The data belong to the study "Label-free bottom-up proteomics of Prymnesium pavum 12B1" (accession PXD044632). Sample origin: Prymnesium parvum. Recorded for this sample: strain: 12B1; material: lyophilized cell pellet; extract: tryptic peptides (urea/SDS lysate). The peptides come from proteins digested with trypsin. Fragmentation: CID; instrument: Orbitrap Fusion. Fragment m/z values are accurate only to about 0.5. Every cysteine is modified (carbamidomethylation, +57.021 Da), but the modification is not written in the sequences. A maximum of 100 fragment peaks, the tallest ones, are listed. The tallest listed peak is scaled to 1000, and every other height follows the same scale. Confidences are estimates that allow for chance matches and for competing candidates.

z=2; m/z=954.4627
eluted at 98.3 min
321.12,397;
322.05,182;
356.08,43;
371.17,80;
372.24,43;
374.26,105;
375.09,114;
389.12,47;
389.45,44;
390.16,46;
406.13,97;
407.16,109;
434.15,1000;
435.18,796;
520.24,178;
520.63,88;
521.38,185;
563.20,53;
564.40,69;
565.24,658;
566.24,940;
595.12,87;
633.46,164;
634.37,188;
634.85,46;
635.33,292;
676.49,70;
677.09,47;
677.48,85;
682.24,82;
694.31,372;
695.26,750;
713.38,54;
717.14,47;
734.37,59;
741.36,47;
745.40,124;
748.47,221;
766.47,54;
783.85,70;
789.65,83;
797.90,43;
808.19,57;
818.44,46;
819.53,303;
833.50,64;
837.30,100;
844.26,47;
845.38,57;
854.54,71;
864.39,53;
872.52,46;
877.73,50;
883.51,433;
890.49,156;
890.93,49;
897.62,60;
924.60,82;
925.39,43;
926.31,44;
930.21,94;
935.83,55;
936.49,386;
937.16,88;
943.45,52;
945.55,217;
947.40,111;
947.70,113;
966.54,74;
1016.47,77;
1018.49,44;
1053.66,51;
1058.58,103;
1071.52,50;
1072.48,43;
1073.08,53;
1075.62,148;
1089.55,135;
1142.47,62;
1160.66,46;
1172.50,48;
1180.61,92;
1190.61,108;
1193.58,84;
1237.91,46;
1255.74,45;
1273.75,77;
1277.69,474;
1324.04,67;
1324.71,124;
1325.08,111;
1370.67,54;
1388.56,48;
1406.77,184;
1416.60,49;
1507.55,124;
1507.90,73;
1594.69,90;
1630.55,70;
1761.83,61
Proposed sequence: LSLSTESDQGAALDELMK - 99%
Chemical formula: C79H134N20O32S; Error: -4.5 ppm; From protein: Major facilitator superfamily (MFS) profile domain-containing protein (AB1Y20_004001, A0AB34J8P4); Position in protein: 425-442; Taxon: Prymnesium parvum
Assigned peaks: 374.26 y_3-NH3; 520.24 y_4; 635.33 y_5; 745.40 y_14-H2O(2+); 748.47 y_6; 797.90 y_15(2+); 819.53 y_7; 833.50 b_8; 854.54 y_16(2+); 872.52 y_8-H2O; 890.49 y_8; 943.45 b_9-H2O; 945.55 precursor-H2O(2+); 947.70 y_9; 1018.49 b_10; 1058.58 y_10-NH3; 1071.52 b_11-H2O; 1075.62 y_10; 1089.55 b_11; 1160.66 b_12; 1190.61 y_11; 1255.74 b_13-H2O; 1273.75 b_13; 1277.69 y_12; 1370.67 b_14-H2O; 1406.77 y_13; 1594.69 y_15; 1761.83 b_17